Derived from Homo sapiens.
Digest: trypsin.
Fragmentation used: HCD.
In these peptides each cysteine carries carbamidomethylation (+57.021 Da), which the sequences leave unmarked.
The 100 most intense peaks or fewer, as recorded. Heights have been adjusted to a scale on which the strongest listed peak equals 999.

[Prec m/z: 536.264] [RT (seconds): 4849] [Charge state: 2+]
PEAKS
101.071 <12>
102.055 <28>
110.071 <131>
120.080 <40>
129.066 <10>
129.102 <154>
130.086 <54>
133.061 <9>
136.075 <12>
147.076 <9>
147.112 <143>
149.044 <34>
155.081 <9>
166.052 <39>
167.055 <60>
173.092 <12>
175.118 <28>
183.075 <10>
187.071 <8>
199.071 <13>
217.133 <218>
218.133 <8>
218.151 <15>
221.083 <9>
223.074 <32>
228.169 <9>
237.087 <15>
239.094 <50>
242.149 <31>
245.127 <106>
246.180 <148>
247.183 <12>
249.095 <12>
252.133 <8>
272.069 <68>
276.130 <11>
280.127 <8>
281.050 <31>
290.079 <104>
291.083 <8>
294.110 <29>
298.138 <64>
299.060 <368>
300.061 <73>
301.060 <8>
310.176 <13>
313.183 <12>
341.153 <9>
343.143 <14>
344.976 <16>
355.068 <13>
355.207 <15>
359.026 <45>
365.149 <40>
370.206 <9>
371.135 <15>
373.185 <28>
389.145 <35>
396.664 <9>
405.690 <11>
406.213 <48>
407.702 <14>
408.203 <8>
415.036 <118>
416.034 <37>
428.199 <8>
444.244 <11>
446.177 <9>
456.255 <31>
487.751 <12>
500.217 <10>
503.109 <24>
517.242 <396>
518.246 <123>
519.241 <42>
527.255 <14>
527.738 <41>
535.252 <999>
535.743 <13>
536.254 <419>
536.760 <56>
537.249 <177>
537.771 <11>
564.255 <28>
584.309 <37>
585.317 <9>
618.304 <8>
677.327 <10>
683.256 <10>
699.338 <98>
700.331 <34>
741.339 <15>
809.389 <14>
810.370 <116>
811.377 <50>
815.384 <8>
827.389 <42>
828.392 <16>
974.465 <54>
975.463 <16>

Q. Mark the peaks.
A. 147.11: y1 +K | 218.15: y2 +A | 355.21: y3 +H | 456.26: y4 +T | 584.31: y5 +Q | 699.34: y6 +N[+0.9840] | 827.39: y7 +Q | 974.47: y8 +F | 245.13: b2 +PF | 373.19: b3 +Q | 129.10: y1-H2O | 130.09: y1-NH3 | 809.39: y7-H2O | 810.37: y7-NH3 | 405.69: y7-NH3^2 | 217.13: a2 | 527.26: p-H2O^2 | 101.07: Imm-Q | 110.07: Imm-H | 120.08: Imm-F | 585.32: y5 iso1 | 811.38: y7-NH3 iso1 | 828.39: y7 iso1 | 975.46: y8 iso1

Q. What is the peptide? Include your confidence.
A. PFQN[+0.9840]QTHAK
Probability: 90%
Alternative assignments: PFQNQ[+0.9840]THAK - 10%

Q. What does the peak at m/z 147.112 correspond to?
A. You are looking at y1 at m/z 147.112, which corresponds to the last residue (K), charge 1+.

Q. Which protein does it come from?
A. Mitogen-activated protein kinase 8 (MAPK8, P45983), residues 60 to 68; number of other genes with the same peptide: 2.

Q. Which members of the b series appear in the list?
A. b2 and b3.